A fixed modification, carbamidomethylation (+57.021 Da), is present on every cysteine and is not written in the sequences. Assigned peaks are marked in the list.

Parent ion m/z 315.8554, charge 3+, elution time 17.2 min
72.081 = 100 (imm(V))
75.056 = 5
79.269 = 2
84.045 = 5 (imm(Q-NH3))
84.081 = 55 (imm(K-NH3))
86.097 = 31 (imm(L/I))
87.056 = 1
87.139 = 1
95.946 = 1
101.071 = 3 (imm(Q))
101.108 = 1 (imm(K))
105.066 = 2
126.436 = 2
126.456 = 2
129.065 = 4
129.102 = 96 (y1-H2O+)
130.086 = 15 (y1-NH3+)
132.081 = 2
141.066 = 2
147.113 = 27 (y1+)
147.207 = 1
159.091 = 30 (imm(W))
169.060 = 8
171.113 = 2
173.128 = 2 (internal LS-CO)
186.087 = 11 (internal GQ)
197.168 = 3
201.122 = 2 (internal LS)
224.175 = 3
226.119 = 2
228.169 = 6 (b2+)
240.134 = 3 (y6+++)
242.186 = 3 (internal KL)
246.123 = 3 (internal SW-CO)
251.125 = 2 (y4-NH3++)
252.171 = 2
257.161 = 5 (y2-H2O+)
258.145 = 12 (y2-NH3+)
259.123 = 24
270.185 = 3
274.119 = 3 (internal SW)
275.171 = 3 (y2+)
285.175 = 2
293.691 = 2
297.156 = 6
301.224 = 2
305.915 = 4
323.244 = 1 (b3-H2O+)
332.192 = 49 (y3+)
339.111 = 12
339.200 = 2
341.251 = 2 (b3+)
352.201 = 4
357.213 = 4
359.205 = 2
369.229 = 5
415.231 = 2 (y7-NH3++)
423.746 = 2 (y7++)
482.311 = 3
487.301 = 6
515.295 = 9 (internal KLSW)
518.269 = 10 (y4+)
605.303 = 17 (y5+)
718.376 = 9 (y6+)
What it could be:
- VKLSWGQK: 99%
Calculated monoisotopic mass: 944.5444 Da
Intensity explained: 80%
Taxon: Sordaria macrospora
Neutral mass: 944.544 Da

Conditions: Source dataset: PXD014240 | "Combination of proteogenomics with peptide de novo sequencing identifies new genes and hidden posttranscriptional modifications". Source organism: Sordaria macrospora. Sample details: strain: R19027 (wild type); genotype: wild type; genome: PRJNA391581; material: mycelium; time: 7 days; medium: BMM liquid medium; method: trypsin digestion, pH 8. Proteolytic enzyme: trypsin.